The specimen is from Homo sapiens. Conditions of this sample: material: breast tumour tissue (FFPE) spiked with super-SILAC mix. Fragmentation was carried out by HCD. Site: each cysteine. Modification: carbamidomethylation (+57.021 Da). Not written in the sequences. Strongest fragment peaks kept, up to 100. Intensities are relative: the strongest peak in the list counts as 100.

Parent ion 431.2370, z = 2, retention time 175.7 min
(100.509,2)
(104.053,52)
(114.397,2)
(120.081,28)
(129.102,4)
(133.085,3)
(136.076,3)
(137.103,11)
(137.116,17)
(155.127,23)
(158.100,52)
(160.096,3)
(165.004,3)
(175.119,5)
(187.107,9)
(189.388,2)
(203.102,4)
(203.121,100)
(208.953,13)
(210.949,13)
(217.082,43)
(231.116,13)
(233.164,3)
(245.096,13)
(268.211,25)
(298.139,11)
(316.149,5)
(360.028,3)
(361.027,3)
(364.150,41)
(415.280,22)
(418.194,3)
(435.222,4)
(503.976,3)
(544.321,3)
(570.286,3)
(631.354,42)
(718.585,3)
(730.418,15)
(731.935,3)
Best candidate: none found